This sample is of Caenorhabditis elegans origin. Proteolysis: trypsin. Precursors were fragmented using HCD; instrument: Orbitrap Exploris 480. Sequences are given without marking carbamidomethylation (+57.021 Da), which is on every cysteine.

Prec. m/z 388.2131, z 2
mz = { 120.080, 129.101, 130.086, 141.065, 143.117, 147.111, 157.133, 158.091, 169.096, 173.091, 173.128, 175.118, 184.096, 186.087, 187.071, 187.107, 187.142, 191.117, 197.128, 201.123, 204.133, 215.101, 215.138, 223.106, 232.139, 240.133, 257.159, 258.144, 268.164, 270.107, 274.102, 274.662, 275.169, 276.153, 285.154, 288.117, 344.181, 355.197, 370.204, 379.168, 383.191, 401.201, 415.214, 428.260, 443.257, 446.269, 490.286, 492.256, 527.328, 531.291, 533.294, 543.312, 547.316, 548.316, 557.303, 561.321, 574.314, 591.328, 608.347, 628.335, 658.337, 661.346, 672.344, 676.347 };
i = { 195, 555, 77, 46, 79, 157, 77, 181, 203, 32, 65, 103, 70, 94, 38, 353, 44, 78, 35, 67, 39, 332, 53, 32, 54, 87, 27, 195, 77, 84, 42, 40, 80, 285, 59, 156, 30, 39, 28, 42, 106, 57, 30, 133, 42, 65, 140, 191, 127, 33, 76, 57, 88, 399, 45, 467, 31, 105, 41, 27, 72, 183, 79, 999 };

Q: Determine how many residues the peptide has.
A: 7 residues in total.

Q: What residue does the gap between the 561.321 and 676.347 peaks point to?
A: Taking the difference yields 115.026, in agreement with aspartate (D), residue mass 115.027.

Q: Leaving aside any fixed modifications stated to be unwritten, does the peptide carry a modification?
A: No modification to report.

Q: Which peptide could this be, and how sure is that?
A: VDATIEK, strong, 95%

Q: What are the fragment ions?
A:
- 129.101: y1-H2O
- 130.086: y1-NH3
- 147.111: y1
- 187.107: a2
- 215.101: b2
- 258.144: a3
- 270.107: internal DAT-H2O
- 276.153: y2
- 288.117: internal DAT
- 344.181: internal TIE
- 401.201: internal DATI
- 415.214: internal ATIE
- 490.286: y4
- 543.312: y5-H2O
- 561.321: y5
- 658.337: y6-H2O
- 676.347: y6

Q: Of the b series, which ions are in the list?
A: b2.